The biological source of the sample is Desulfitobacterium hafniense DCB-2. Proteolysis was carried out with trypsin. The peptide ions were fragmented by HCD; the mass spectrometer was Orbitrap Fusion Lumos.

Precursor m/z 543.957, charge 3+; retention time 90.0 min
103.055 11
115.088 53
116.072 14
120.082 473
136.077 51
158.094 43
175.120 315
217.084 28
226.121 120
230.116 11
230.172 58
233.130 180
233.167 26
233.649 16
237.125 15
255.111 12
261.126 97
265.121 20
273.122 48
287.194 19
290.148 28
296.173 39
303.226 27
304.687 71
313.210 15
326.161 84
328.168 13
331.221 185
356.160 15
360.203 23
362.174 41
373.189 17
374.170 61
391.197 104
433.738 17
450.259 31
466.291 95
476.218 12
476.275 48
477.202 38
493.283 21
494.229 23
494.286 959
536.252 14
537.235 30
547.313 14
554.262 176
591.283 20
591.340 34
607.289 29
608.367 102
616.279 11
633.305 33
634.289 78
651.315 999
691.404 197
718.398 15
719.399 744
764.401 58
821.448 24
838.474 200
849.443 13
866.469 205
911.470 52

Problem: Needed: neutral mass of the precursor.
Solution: 1628.849 Da. Working: subtract the proton mass 1.00728 from the m/z, then multiply by 3.

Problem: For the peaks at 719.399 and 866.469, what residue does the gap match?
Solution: The interval measures 147.070 and matches phenylalanine (F), residue mass 147.068.

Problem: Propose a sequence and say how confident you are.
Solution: [TMT6plex]-TYPQFIPYTDR (prob. 99%)

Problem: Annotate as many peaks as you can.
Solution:
651.315,y5
494.286,b2
719.399,b4
120.082,imm(F)
175.120,y1
866.469,b5
838.474,a5
691.404,a4
331.221,b1
233.130,int. YP-CO
554.262,y4
226.121,int. PQ
391.197,y3
261.126,int. YP
466.291,a2
326.161,y5²⁺
634.289,y5-NH3
374.170,y3-NH3
230.172,cleaved tag
764.401,y6
911.470,y7
136.077,imm(Y)
273.122,y2-NH3
476.275,b2-H2O
158.094,y1-NH3
362.174,int. PYT
477.202,int. PYTD
591.340,b3
633.305,y5-H2O
537.235,y4-NH3
290.148,y2
217.084,int. TD
303.226,a1
265.121,int. YT
373.189,y3-H2O
237.125,int. YT-CO
536.252,y4-H2O
849.443,b5-NH3

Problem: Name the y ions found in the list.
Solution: y1, y2, y3, y4, y5, y6 and y7.

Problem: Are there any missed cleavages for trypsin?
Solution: No site was missed.

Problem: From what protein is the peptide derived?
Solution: NADH-quinone oxidoreductase subunit D (nuoD, Q24UB8), residues 60 to 70.

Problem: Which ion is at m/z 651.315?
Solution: Peak at m/z 651.315, assigned y5: the last 5 residues (PYTDR), charge 1+.